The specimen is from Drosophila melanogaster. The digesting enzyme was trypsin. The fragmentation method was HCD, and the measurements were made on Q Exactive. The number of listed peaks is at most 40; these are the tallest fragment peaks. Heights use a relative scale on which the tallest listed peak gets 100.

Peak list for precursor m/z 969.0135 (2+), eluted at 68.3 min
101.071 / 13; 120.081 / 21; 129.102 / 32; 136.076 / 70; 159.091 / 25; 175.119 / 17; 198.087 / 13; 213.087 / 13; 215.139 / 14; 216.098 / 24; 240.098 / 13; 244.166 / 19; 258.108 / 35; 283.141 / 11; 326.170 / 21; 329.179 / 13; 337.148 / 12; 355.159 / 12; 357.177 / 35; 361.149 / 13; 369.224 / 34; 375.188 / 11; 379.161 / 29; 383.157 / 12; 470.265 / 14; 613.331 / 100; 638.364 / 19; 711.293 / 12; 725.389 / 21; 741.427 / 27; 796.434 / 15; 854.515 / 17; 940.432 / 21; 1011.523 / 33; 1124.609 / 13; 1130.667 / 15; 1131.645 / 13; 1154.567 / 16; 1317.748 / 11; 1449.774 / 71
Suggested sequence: TSSVLPDLLSQASPATPPR
Match probability: 0.90
Not ruled out: none
PTMs: none; Precursor mass error: -7.3 ppm; Share of listed intensity explained: 36%; Bond coverage: 9 of 18; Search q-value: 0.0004; Neutral mass: 1936.012 Da; Stretches of unproven order: T1-V4, P6-L8, S10-Q11, P14-T16
Fragment ions: 101.071 is imm(Q), 175.119 is y1+, 258.108 is b3-H2O+, 326.170 is LPD internal, 357.177 is b4-H2O+, 369.224 is y3+, 375.188 is b4+, 638.364 is y6+, 725.389 is y7+, 796.434 is y8+, 1011.523 is y10+, 1124.609 is y11+, 1449.774 is y14+